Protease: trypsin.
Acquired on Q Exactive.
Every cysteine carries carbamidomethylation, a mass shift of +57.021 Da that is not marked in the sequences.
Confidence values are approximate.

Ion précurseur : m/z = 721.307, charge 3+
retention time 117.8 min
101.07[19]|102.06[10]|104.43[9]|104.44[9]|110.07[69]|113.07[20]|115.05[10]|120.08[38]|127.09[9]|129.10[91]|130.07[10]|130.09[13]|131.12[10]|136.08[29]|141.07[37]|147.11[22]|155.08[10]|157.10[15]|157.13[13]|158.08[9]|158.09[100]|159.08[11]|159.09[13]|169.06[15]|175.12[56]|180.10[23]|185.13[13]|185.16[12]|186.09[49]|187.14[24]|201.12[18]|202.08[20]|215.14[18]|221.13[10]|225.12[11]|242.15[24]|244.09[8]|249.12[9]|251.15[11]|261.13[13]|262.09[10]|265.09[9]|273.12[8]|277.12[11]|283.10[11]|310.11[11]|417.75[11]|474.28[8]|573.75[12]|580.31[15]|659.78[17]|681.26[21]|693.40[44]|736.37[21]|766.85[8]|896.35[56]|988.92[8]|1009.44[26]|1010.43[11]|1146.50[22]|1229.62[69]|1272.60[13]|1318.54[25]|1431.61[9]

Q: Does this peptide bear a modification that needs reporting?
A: No, there is none to report.

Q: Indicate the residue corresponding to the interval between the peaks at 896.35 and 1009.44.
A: A gap of 113.09 fits leucine or isoleucine (L/I), residue mass 113.08.

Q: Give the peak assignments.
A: 175.12 y1 | 681.26 y4 | 896.35 y6 | 1009.44 y7 | 1146.50 y8 | 573.75 y8 2+ | 1318.54 y10 | 659.78 y10 2+ | 1431.61 y11 | 766.85 y12 2+ | 988.92 y16 2+ | 186.09 b2 | 169.06 b2-NH3 | 283.10 b3-NH3 | 158.09 a2 | 273.12 int. ANS | 310.11 int. GDH | 101.07 immonium Q | 102.06 immonium E | 110.07 immonium H | 159.09 immonium W

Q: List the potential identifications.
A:
  NANSNETIGDHLSQWCCR | very high

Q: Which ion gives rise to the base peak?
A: Ion a2 is the peak at m/z 158.09: the first 2 residues (NA), charge 1+, minus CO.

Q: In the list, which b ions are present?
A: b2.

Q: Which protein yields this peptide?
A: PF04340 family protein (L490_5047, A0ABR4RG91), residues 74 to 91.

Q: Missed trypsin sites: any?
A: Zero.